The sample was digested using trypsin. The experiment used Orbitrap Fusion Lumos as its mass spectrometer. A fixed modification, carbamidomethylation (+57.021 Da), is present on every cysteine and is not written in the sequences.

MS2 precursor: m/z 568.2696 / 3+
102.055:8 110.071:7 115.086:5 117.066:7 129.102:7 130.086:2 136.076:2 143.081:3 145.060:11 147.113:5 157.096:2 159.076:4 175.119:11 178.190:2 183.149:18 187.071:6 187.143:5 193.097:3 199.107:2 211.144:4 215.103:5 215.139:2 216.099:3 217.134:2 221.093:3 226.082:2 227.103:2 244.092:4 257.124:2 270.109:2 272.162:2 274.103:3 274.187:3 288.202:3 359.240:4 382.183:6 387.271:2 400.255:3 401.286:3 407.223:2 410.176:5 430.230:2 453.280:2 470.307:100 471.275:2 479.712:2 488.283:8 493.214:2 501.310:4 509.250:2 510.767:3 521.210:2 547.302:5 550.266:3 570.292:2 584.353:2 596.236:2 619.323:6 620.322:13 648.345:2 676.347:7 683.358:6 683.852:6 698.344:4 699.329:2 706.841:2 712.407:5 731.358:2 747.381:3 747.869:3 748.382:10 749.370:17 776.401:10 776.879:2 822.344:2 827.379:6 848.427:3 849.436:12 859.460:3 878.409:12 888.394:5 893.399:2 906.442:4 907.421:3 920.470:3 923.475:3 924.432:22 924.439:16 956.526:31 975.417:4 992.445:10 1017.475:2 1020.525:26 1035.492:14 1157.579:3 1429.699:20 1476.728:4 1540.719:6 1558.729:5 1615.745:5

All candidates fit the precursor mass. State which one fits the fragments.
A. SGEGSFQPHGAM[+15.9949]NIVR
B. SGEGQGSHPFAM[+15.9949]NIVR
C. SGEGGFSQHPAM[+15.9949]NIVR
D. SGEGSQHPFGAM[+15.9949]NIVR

D, i.e. SGEGSQHPFGAM[+15.9949]NIVR. Matched b and y ions stand at 11 for A, 10 for B, 10 for C and 14 for D.

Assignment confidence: 99%
Interpreted peaks: y1 at 175.12, y2 at 274.19, y3 at 387.27, y4 at 501.31, y5 at 648.35, y7 at 776.40, y8 at 923.48, y9 at 1020.53, y9^2+ at 510.77, y10 at 1157.58, y13 at 1429.70, y14 at 1558.73, b2 at 145.06, b3 at 274.10, y5-CH4SO at 584.35, y7-CH4SO at 712.41, y8-NH3 at 906.44, y9-CH4SO at 956.53, y13-NH3^2+ at 706.84, y14-H2O at 1540.72, a2 at 117.07, int. GEG-H2O at 226.08, int. GEG at 244.09, int. GSQH at 410.18, immonium E at 102.06, immonium H at 110.07
Another precursor seems to contribute: AANEEMEALR [z=2] - b2 at 143.08, b3 at 257.12, y2 at 288.20, y3 at 359.24, y4 at 488.28, y5 at 619.32